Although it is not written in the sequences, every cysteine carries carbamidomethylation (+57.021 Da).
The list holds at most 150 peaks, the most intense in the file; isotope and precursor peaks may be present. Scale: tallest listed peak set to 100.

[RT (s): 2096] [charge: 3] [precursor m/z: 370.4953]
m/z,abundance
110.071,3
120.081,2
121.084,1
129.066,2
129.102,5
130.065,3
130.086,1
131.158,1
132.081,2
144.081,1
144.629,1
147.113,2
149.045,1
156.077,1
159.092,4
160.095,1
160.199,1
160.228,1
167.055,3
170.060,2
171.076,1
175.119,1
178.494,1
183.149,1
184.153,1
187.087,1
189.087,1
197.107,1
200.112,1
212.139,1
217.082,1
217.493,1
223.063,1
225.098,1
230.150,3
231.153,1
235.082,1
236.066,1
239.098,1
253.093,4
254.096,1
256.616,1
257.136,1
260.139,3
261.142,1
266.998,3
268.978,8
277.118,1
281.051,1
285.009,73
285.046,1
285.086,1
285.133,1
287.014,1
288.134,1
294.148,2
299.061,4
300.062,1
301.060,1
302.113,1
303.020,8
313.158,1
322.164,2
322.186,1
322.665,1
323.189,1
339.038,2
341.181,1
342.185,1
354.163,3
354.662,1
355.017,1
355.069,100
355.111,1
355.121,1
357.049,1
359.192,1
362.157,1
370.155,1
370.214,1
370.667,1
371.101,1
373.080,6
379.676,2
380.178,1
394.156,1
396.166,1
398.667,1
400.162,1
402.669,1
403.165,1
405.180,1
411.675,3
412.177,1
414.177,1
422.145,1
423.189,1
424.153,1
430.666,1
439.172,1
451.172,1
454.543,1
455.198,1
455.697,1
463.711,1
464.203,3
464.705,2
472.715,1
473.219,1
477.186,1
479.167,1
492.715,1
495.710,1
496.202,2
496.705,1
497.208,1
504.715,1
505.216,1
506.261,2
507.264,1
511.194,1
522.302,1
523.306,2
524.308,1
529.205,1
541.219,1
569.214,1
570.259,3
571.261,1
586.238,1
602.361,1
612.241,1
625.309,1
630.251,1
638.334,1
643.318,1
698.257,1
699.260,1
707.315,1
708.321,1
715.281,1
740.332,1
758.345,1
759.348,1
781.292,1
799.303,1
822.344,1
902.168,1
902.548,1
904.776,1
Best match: TWDHFEM[Oxidation]K
Estimated probability: 90%
Formula: C50H68N12O15S
Error: -0.6 ppm
Share of listed intensity explained: 19%
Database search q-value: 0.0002
From protein: 40s ribosomal protein s20 (A0A0F7SJL9)
Protein's organism: Phaffia rhodozyma
Neutral mass: 1108.464 Da
Residues the ladder does not order: none
Peak annotations: 147.113 y1 | 294.148 y2 | 423.189 y3 | 570.259 y4 | 707.315 y5 | 354.163 y5(2+) | 822.344 y6 | 411.675 y6(2+) | 504.715 y7(2+) | 288.134 b2 | 403.165 b3 | 129.102 y1-H2O | 130.086 y1-NH3 | 230.150 y2-CH4SO | 277.118 y2-NH3 | 359.192 y3-CH4SO | 405.180 y3-H2O | 506.261 y4-CH4SO | 643.318 y5-CH4SO | 322.164 y5-CH4SO(2+) | 758.345 y6-CH4SO | 379.676 y6-CH4SO(2+) | 402.669 y6-H2O(2+) | 472.715 y7-CH4SO(2+) | 495.710 y7-H2O(2+) | 496.202 y7-NH3(2+) | 260.139 a2 | 110.071 imm. H | 120.081 imm. F | 159.092 imm. W | 121.084 imm. F M+1 | 160.095 imm. W M+1 | 231.153 y2-CH4SO M+1 | 261.142 a2 M+1 | 322.665 y5-CH4SO(2+) M+1 | 354.662 y5(2+) M+1 | 380.178 y6-CH4SO(2+) M+1 | 412.177 y6(2+) M+1 | 473.219 y7-CH4SO(2+) M+1 | 496.705 y7-NH3(2+) M+1 | 497.208 y7-NH3(2+) M+2 | 505.216 y7(2+) M+1 | 507.264 y4-CH4SO M+1 | 571.261 y4 M+1 | 708.321 y5 M+1 | 759.348 y6-CH4SO M+1

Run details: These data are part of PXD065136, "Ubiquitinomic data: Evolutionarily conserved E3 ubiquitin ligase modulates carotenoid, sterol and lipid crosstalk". The sample was taken from Phaffia rhodozyma. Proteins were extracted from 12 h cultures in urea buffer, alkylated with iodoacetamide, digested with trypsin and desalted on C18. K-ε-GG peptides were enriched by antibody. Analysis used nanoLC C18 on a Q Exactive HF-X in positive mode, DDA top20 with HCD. Sample details: strain: CBS 6938; genotype: wild type; material: cells; time: 12 h culture; extract: K-ε-GG ubiquitin remnant peptide enrichment. Protein digestion was performed with trypsin. Spectra from Q Exactive HF-X, fragmentation method HCD.